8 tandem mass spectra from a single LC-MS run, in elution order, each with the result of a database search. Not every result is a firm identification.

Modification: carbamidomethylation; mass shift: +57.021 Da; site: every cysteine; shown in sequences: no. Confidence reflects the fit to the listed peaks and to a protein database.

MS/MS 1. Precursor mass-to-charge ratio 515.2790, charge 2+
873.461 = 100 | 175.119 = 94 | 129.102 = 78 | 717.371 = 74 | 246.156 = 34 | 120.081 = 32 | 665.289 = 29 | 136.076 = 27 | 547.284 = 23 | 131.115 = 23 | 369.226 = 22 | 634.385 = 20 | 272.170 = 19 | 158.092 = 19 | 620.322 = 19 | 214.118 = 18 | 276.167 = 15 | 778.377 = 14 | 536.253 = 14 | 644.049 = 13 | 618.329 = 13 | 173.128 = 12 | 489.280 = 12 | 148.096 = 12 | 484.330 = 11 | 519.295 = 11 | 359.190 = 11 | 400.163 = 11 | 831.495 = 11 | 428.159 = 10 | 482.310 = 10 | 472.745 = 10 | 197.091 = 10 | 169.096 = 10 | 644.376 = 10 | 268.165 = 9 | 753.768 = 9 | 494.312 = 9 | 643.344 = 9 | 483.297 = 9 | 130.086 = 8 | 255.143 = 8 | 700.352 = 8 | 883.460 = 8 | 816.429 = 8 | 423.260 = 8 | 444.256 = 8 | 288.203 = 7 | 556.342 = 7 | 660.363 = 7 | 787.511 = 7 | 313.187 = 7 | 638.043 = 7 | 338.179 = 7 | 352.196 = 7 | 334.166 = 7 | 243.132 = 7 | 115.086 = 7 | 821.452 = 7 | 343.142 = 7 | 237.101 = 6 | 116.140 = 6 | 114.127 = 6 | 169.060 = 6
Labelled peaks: 175.119 is y1 +R, 288.203 is y2 +L, 489.280 is y4 +NS, 620.322 is y5 +M, 717.371 is y6 +P, 359.190 is y6^2, 873.461 is y8 +GV, 214.118 is b2 +(me2)-QG, 313.187 is b3 +V, 158.092 is y1-17, 197.091 is b2-17, 129.102 is a1, 343.142 is internal PMN
Rank 1: (me2)-QGVPMNSLR
ID confidence: 0.90

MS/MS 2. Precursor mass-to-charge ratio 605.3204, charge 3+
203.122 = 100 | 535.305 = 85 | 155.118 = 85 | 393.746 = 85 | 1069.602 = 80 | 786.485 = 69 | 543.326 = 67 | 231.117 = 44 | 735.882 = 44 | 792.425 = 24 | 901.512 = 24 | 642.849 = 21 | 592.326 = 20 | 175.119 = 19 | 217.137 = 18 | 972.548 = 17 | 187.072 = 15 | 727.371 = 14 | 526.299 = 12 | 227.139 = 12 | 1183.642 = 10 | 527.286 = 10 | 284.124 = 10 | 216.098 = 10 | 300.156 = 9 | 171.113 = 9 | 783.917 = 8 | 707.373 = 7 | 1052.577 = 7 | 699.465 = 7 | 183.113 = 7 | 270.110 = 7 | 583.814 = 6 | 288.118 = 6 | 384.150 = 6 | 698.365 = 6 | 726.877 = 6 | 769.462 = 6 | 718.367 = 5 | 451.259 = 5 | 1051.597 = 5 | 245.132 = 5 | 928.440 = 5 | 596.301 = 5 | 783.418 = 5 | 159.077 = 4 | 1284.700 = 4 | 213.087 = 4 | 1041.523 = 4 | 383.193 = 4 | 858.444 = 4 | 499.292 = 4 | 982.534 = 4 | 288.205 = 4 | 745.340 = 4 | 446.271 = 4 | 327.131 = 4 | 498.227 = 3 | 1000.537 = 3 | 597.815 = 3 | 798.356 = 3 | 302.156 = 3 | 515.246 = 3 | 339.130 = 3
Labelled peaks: 175.119 is y1 +R, 288.205 is y2 +I, 446.271 is y4 +GT, 543.326 is y5 +P, 786.485 is y7 +SK(me2), 393.746 is y7^2, 901.512 is y8 +D, 451.259 is y8^2, 972.548 is y9 +A, 1069.602 is y10 +P, 535.305 is y10^2, 1183.642 is y11 +N, 592.326 is y11^2, 1284.700 is y12 +T, 642.849 is y12^2, 707.373 is y13^2 +E, 735.882 is y14^2 +G, 792.425 is y15^2 +L, 231.117 is b2 +VM, 526.299 is y5-17, 769.462 is y7-17, 1051.597 is y10-18, 1052.577 is y10-17, 583.814 is y11-17^2, 698.365 is y13-18^2, 726.877 is y14-18^2, 727.371 is y14-17^2, 783.418 is y15-18^2, 783.917 is y15-17^2, 203.122 is a2, 159.077 is internal GT, 171.113 is internal LG, 187.072 is internal GE, 216.098 is internal TN, 217.137 is internal ML-28, 245.132 is internal ML, 270.110 is internal GET-18, 284.124 is internal PAD, 288.118 is internal GET, 300.156 is internal LGE, 302.156 is internal MLG, 527.286 is internal PADSK(me2)
Rank 1: VMLGETNPADSK(me2)PGTIR
ID confidence: 0.90

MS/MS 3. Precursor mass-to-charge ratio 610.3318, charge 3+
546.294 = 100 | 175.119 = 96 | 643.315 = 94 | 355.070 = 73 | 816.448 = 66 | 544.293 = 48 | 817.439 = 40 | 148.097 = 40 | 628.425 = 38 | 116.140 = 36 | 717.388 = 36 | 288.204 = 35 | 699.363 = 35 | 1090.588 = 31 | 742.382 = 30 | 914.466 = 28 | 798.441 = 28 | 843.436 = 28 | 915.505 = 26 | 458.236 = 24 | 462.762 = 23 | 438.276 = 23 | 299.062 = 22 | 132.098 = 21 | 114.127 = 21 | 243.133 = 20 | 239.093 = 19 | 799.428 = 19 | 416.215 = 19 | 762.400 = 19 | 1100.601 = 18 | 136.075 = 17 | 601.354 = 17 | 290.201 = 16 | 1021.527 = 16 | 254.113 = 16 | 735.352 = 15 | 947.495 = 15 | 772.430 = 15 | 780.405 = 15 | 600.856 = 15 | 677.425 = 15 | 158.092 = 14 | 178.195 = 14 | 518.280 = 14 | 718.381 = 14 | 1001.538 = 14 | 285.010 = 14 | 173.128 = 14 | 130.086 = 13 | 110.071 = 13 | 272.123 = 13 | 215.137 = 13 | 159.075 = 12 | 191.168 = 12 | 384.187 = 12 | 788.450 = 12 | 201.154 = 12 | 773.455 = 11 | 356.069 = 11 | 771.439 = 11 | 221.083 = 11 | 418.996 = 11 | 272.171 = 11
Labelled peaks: none made
Rank 1: no confident match

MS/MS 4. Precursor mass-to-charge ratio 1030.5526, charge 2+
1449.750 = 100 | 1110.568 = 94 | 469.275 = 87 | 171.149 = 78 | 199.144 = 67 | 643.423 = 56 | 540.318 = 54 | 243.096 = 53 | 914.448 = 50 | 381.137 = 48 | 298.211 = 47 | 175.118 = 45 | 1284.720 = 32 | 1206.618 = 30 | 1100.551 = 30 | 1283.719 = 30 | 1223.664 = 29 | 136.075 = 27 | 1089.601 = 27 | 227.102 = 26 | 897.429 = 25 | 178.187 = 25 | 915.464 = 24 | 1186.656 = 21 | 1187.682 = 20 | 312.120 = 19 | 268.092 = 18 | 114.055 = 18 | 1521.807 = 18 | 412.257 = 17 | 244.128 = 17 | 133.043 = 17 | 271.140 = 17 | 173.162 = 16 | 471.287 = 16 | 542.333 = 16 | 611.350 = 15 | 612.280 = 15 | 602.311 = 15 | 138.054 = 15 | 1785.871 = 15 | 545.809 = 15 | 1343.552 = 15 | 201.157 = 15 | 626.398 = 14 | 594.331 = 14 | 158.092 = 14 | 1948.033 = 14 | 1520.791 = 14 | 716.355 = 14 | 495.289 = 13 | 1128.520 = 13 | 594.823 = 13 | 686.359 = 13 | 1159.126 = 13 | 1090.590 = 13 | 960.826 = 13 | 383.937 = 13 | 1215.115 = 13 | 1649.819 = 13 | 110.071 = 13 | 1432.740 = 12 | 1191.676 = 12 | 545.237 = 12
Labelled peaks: 175.118 is y1 +R, 602.311 is y6, 716.355 is y8 +GG, 914.448 is y10 +PT, 1110.568 is y12 +PV, 1223.664 is y13 +L, 1449.750 is y15 +PE, 1520.791 is y16 +A, 199.144 is b2 +(me2)-GI, 298.211 is b3 +V, 412.257 is b4 +N, 469.275 is b5 +G, 540.318 is b6 +A, 611.350 is b7 +A, 158.092 is y1-17, 897.429 is y10-17, 1206.618 is y13-17, 1432.740 is y15-17, 594.331 is b7-17, 171.149 is a2, 227.102 is internal PE, 271.140 is internal VNG, 1521.807 is y16+i
Rank 1: (me2)-GIVNGAAPELPVPTGGPMAGAR
ID confidence: 0.90

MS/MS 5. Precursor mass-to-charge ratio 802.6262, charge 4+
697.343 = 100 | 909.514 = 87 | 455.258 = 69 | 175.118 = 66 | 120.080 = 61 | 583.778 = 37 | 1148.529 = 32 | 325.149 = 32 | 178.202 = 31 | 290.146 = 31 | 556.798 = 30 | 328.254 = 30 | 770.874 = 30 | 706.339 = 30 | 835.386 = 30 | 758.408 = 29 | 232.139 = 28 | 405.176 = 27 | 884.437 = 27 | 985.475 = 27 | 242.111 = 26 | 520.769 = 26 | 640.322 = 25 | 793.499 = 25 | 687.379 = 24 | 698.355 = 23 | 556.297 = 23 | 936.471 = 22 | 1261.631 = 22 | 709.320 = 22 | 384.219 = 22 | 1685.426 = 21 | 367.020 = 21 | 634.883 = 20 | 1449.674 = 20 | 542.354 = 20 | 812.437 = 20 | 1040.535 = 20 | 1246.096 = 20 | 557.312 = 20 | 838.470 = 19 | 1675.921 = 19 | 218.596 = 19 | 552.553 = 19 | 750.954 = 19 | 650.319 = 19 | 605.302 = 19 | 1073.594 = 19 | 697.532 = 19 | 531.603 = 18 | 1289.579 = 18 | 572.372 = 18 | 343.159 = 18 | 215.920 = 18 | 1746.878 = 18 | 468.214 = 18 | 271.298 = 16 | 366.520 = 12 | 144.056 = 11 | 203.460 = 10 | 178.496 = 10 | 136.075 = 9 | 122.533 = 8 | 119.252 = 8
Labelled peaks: 175.118 is y1 +R, 290.146 is y2 +D, 405.176 is y3 +D, 706.339 is y6 +TSI, 835.386 is y7 +E, 936.471 is b7, 583.778 is b9^2 +TE, 640.322 is b10^2 +I, 697.343 is b11^2 +N, 770.874 is b12^2 +F, 1148.529 is b9-18, 1261.631 is b10-18, 120.080 is imm(F)
Rank 1: (me2)-TQCTFK(me2)NTEINFQLGEEFEETSIDDR
ID confidence: 0.40
Alternatives: something else (confidence 0.60)

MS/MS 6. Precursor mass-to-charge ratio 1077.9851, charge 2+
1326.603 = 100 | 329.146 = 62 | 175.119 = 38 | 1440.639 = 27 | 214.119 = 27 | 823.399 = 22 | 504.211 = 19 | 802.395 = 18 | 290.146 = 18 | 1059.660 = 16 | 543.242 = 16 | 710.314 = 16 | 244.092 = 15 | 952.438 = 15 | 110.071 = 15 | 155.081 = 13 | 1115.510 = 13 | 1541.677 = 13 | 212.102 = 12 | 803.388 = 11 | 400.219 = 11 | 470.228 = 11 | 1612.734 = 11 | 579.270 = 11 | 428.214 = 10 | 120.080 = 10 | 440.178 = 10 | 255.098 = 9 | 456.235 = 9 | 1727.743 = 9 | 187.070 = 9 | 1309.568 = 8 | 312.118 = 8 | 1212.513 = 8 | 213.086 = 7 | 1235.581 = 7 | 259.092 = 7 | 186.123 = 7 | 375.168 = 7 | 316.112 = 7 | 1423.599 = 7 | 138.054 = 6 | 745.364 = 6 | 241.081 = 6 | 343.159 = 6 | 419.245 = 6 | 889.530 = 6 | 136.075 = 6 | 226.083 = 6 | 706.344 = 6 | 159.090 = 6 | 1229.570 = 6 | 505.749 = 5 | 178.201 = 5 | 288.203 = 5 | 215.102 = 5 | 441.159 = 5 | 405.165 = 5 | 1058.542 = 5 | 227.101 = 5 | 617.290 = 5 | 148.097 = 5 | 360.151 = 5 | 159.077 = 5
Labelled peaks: none made
Rank 1: no confident match

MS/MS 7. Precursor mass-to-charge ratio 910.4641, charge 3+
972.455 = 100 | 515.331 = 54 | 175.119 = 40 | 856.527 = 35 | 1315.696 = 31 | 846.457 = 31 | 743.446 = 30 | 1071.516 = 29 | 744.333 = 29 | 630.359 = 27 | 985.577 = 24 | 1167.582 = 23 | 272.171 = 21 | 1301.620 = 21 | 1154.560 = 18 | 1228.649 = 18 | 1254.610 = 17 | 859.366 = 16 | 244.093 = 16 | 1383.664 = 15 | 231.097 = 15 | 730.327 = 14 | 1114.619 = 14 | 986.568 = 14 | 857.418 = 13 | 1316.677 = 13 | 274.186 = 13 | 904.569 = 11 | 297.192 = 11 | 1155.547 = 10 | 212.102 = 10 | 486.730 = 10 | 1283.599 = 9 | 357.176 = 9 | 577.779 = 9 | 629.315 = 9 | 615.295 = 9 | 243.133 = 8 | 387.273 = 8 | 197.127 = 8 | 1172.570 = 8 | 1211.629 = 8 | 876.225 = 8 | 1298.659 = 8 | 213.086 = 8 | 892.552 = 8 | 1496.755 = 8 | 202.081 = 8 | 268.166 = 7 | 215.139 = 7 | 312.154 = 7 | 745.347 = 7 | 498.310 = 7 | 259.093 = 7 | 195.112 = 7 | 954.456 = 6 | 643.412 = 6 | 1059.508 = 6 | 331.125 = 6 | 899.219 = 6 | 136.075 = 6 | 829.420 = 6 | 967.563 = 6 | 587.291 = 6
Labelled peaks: 175.119 is y1 +R, 274.186 is y2 +V, 387.273 is y3 +L, 515.331 is y4 +Q, 630.359 is y5 +D, 743.446 is y6 +L, 856.527 is y7 +L, 985.577 is y8 +E, 1114.619 is y9 +E, 1228.649 is y10 +N, 1315.696 is y11 +S, 243.133 is b2 +LE, 629.315 is b5 +DK(me2)D, 744.333 is b6 +D, 857.418 is b7 +L, 972.455 is b8 +D, 486.730 is b8^2, 1071.516 is b9 +V, 1172.570 is b10 +T, 1301.620 is b11 +E, 498.310 is y4-17, 967.563 is y8-18, 1211.629 is y10-17, 1298.659 is y11-17, 954.456 is b8-18, 1154.560 is b10-18, 1155.547 is b10-17, 577.779 is b10-18^2, 1283.599 is b11-18, 215.139 is a2, 202.081 is internal SN, 213.086 is internal TE-18, 231.097 is internal TE, 244.093 is internal NE, 259.093 is internal EE, 331.125 is internal SNE, 357.176 is internal LDQ
Rank 1: LEDK(me2)DDLDVTELSNEELLDQLVR
ID confidence: 0.85
Alternatives: something else (confidence 0.15)

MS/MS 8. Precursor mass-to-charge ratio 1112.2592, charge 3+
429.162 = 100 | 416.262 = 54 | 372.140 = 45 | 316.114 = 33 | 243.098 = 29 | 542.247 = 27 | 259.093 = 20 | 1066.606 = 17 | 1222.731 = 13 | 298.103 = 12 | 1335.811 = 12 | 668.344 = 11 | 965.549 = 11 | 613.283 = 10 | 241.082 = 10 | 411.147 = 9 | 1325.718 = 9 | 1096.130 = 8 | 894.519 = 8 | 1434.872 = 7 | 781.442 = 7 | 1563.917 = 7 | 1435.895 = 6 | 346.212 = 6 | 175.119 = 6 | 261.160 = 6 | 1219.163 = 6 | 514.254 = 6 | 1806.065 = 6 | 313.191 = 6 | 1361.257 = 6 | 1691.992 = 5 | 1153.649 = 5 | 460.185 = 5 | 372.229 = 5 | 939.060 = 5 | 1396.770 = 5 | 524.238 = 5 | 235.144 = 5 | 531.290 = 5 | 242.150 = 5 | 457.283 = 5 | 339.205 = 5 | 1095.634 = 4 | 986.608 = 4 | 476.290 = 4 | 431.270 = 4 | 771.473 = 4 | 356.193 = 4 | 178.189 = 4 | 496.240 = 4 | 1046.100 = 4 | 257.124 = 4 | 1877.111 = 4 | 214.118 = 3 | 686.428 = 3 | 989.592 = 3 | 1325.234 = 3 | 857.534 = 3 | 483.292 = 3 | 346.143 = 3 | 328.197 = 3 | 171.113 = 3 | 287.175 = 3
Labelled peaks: 175.119 is y1 +R, 416.262 is y4 +GLA, 531.290 is y5 +D, 668.344 is y6 +H, 781.442 is y7 +I, 894.519 is y8 +L, 965.549 is y9 +A, 1066.606 is y10 +T, 1222.731 is y11 +K(me2), 1335.811 is y12 +L, 1434.872 is y13 +V, 1563.917 is y14 +E, 1691.992 is y15 +Q, 1046.100 is y19^2, 1095.634 is y20^2 +V, 514.254 is y5-17, 1325.234 is b26-18^2, 1325.718 is b26-17^2, 214.118 is internal GGV, 242.150 is internal GIA, 257.124 is internal AAGG, 298.103 is internal EEG-18, 316.114 is internal EEG, 1096.130 is y20^2+i
Rank 1: (me2)-AEEGIAAGGVM(ox)DVNTALQEVLK(me2)TALIHDGLAR
ID confidence: 0.40
Alternatives: something else (confidence 0.60)

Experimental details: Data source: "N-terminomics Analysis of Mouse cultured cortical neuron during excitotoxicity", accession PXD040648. organism=Mus musculus. Sample details: strain: C57BL/6; material: primary cortical neurons (embryonic, 7 days in vitro); medium: neurobasal medium with B27; extract: N-terminal peptide enrichment (TAILS); fraction: fraction 1. Digested with trypsin. Measured on LTQ Orbitrap (HCD).